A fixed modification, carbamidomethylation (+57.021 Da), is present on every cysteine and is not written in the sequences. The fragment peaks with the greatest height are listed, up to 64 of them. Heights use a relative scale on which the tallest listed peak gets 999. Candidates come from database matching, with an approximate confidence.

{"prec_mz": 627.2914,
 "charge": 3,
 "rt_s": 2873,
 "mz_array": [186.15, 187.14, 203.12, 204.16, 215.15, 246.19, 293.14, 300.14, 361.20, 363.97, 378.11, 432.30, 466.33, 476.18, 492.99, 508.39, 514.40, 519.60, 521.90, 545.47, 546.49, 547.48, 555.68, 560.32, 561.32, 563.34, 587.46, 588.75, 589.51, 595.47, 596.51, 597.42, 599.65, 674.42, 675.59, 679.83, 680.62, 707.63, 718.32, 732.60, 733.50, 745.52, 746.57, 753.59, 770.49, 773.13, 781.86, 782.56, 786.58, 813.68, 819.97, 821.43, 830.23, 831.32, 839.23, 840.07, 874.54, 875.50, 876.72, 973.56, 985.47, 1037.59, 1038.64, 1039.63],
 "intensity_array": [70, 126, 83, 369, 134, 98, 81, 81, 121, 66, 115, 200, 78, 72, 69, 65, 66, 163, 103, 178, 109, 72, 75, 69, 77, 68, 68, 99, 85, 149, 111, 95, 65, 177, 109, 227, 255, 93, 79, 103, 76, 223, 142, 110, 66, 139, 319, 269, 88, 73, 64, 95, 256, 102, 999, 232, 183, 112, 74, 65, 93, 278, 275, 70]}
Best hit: N(+0.98)SDGFFTHKLHEFDGK [95%]
PTMs: deamidation on N1
Chemical formula: C85H118N22O27
Theoretical neutral mass: 1878.8537 Da
Precursor mass error: -0.7 ppm
Cleavages seen: 8 of 15
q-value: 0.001
Measured neutral mass: 1878.852 Da
Peak identities: 204.16 = y2 +GK | 466.33 = y4 +FD | 595.47 = y5 +E | 973.56 = y8 +KLH | 555.68 = y9^2 +H | 679.83 = y11^2 +FT | 753.59 = y12^2 +F | 203.12 = b2 +N(+0.98)S | 770.49 = b7 | 187.14 = y2-17 | 300.14 = b3-18 | 839.23 = b14^2 or y14^2

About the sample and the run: The sample comes from Ovis aries. The sample: strain: Ile-de-France; material: granulosa cells from preovulatory follicles; fraction: gel band 1. Enzyme: trypsin. These spectra were measured on LTQ Orbitrap Velos. MS2 resolution: low (0.5 m/z tolerance).